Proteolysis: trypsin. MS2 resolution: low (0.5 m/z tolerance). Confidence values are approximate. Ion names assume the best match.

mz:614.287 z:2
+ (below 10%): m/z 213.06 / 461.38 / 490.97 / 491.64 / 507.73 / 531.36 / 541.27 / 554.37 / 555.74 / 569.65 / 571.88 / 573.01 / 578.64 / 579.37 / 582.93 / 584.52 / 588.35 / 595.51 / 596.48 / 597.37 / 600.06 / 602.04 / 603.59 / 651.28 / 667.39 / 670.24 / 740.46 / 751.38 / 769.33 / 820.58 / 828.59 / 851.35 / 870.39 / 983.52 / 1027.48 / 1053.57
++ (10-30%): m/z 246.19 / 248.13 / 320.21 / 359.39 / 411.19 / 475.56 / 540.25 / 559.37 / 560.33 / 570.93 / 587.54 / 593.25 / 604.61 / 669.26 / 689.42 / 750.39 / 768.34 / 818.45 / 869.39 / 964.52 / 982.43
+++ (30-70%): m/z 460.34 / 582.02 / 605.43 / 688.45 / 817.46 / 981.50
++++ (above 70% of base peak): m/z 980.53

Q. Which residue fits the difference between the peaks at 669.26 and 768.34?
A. The spacing comes out at 99.08. That corresponds to valine (V), residue mass 99.07.

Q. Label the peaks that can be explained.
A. [(246.19, "y2+"), (359.39, "y3+"), (460.34, "y4+"), (559.37, "y5+"), (688.45, "y6+"), (817.46, "y7+"), (980.53, "y8+"), (490.97, "y8++"), (570.93, "y9++"), (248.13, "b2+"), (411.19, "b3+"), (540.25, "b4+"), (669.26, "b5+"), (768.34, "b6+"), (869.39, "b7+"), (1053.57, "b9+"), (651.28, "b5-H2O+"), (750.39, "b6-H2O+"), (851.35, "b7-H2O+"), (964.52, "b8-H2O+"), (605.43, "prec-H2O++"), (461.38, "y4+ isotope"), (541.27, "b4+ isotope"), (560.33, "y5+ isotope"), (670.24, "b5+ isotope"), (689.42, "y6+ isotope"), (751.38, "b6-H2O+ isotope"), (769.33, "b6+ isotope"), (818.45, "y7+ isotope"), (870.39, "b7+ isotope"), (981.50, "y8+ isotope")]

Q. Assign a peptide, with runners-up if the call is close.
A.
1. SC(cam)YEEVTLAR | almost certain